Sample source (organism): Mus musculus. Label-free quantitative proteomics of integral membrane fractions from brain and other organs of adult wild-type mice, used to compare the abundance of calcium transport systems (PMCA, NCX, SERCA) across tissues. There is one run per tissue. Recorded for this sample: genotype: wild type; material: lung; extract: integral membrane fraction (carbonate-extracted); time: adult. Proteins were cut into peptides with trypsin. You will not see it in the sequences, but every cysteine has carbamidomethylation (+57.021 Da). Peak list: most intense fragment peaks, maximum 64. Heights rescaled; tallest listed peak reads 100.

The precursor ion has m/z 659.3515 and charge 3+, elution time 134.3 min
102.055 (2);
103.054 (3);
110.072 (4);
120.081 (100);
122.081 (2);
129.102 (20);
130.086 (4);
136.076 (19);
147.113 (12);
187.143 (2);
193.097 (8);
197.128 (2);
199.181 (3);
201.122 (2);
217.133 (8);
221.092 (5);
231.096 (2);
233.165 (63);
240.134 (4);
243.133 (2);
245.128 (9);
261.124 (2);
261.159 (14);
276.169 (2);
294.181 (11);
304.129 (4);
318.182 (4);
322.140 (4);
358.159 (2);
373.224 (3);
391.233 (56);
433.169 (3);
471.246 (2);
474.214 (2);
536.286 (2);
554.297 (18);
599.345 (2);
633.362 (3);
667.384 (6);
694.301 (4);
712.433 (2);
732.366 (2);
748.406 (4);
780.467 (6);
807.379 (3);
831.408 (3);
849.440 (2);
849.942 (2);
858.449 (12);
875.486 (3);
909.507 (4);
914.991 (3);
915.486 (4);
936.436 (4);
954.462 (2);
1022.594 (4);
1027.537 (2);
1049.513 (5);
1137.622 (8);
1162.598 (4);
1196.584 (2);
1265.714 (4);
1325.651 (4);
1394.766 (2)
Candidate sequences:
1. FLGYTEKDLELLYPFK (confident, 99%)
Mods: none; Calculated monoisotopic mass: 1975.0343 Da; Precursor error: -0.8 ppm; Backbone bonds with an ion: 15 of 15; Protein match: Epoxide hydrolase 1 (Ephx1, Q9D379); Location: 271-286; Organism: Mus musculus; Order not fixed by the main ion series: none
Peak assignments: y1 147.113 | y2 294.181 | y3 391.233 | y4 554.297 | y5 667.384 | y6 780.467 | y7 909.507 | y8 1022.594 | y9 1137.622 | y10 1265.714 | y10^2+ 633.362 | y11 1394.766 | y12^2+ 748.406 | y14^2+ 858.449 | y15^2+ 914.991 | b2 261.159 | b3 318.182 | b8 954.462 | b10 1196.584 | y1-H2O 129.102 | y1-NH3 130.086 | y2-H2O 276.169 | y3-H2O 373.224 | y4-H2O 536.286 | y14-H2O^2+ 849.440 | y14-NH3^2+ 849.942 | a2 233.165 | internal GY-CO 193.097 | internal PF-CO 217.133 | internal GY 221.092 | internal TE 231.096 | internal LE 243.133 | internal PF 245.128 | internal YP 261.124 | internal GYT-H2O 304.129 | internal GYT 322.140 | internal DLE 358.159 | internal DLEL 471.246 | imm(E) 102.055 | imm(F) 120.081 | imm(Y) 136.076 | y15^2+ isotope 915.486